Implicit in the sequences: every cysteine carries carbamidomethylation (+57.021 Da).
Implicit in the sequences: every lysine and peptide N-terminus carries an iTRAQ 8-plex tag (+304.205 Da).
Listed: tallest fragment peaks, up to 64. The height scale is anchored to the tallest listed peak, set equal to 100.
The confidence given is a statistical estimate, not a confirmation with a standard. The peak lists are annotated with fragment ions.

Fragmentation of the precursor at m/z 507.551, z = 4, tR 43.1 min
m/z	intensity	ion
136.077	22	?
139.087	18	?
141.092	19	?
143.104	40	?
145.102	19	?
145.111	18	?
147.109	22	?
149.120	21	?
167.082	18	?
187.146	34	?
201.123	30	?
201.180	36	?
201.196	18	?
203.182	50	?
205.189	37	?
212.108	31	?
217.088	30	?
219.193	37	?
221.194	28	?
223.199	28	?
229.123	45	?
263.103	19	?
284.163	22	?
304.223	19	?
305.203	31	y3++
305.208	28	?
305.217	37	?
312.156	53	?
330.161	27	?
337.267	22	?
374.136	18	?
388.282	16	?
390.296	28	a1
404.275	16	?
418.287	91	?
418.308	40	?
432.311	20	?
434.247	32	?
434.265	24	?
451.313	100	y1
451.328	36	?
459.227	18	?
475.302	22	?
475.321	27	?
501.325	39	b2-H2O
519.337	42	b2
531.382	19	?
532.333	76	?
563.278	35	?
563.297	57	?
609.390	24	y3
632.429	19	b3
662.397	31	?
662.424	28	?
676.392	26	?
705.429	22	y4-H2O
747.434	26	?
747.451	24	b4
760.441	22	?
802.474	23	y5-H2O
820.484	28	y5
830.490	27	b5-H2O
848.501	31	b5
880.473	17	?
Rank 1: LTLDTIFVPNTGK 0.99
Modified residues: only the fixed ones; Chemical formula: C79[13C]14H155N21[15N]2O26; Calculated monoisotopic mass: 2026.1924 Da; Share of listed intensity explained: 22%; Cleavages seen: 7 of 12; Protein: Non-selective voltage-gated ion channel VDAC3 (VDAC3, A0ABI7ZET3); Position in protein: 97-109; Observed mass: 2026.175 Da

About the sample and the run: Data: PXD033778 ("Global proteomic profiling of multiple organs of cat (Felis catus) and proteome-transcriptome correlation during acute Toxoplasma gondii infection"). This one is from Felis catus. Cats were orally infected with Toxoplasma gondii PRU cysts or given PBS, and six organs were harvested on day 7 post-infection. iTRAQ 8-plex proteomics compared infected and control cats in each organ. Sample conditions: time: 7 days post-infection. Enzyme: trypsin. The instrument in this experiment was TripleTOF 5600.